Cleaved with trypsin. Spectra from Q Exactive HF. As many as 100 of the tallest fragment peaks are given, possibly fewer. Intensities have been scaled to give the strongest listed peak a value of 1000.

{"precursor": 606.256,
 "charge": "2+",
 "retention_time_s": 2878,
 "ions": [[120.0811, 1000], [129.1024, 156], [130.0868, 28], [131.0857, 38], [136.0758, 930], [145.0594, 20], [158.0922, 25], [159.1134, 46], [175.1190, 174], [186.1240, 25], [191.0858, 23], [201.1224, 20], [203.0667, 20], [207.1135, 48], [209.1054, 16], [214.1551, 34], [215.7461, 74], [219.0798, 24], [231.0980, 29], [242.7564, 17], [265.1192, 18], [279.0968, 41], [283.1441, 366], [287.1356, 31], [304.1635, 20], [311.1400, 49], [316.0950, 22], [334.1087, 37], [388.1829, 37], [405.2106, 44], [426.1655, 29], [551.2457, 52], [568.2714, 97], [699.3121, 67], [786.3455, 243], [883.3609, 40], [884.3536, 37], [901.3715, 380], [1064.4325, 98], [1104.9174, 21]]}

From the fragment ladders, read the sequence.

The precursor is at m/z 606.256, its charge is 2+, and its neutral mass is 1210.497 Da.

y-ion series, C-terminus onward, starting at 19.018 (water plus a proton):
y1 175.1190: +156.1012 = R
y2 304.1635: +129.0445 = E
y3 405.2106: +101.0471 = T
y4 568.2714: +163.0608 = Y
y5 699.3121: +131.0407 = M
y6 786.3455: +87.0334 = S
y7 901.3715: +115.0260 = D
y8 1064.4325: +163.0610 = Y
From the final y ion to the full peptide (MH+): 147.07 = F

The b ions, taken from the N-terminus, build up from a proton (1.007):
b2 311.1400: +310.1327 = a gap consistent with F + Y
b3 426.1655: +115.0255 = D

Matched to FYDSMYTER, 1210.496 Da calc.

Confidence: 0.99
Marked peaks:
120.0811,imm F
136.0758,imm Y
158.0922,y1-NH3
175.1190,y1
191.0858,SM-CO internal
203.0667,DS internal
219.0798,SM internal
231.0980,TE internal
265.1192,YT internal
279.0968,YD internal
283.1441,a2
287.1356,y2-NH3
304.1635,y2
311.1400,b2
316.0950,DSM-H2O internal
334.1087,DSM internal
388.1829,y3-NH3
405.2106,y3
426.1655,b3
551.2457,y4-NH3
568.2714,y4
699.3121,y5
786.3455,y6
883.3609,y7-H2O
884.3536,y7-NH3
901.3715,y7
1064.4325,y8